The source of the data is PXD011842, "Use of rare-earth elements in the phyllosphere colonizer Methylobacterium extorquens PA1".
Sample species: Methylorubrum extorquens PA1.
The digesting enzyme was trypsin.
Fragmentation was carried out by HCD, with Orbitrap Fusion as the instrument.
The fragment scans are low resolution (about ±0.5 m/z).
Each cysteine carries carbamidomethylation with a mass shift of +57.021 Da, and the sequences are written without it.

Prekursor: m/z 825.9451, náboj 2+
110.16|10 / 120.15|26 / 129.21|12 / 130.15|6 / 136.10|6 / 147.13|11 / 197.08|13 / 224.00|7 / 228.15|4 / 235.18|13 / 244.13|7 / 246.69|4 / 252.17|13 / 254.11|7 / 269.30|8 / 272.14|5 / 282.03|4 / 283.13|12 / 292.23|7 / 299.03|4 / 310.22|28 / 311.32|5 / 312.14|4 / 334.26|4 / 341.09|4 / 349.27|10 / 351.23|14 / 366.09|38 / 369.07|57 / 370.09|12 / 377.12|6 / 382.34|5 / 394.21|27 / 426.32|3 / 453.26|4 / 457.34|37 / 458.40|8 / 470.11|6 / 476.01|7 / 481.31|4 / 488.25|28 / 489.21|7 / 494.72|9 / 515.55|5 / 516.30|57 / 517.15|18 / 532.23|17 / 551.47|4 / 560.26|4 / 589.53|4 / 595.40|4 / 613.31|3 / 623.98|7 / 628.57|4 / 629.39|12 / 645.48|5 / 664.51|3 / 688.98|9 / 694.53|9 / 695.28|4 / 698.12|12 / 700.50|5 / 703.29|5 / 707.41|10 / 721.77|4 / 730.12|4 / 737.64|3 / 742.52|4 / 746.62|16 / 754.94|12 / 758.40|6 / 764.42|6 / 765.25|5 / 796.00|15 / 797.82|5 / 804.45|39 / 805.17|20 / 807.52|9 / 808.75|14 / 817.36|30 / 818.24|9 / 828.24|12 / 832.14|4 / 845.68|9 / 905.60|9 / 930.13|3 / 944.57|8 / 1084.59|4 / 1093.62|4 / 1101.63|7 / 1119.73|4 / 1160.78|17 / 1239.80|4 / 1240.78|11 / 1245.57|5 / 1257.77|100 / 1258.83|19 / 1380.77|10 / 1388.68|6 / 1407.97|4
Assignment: (+43.01)-VNHPSEVVTIGQTVK
Assignment confidence: likely
Alternative assignments: none
Peak labels:
ion	m/z
imm. H	110.16
y1-H2O	129.21
y1	147.13
y2-H2O	228.15
a3	366.09
b3-NH3	377.12
b3	394.21
y4-H2O	457.34
y5	532.23
b5-H2O	560.26
y6-NH3	628.57
y12++	629.39
y6	645.48
y13++	698.12
b6	707.41
y7	746.62
y14++	754.94
precursor-H2O++	817.36
y8	845.68
b8	905.60
y9	944.57
b10-H2O	1101.63
b10	1119.73
y11	1160.78
y12-H2O	1239.80
y12-NH3	1240.78
y12	1257.77
y12 isotope	1258.83
b13-NH3	1388.68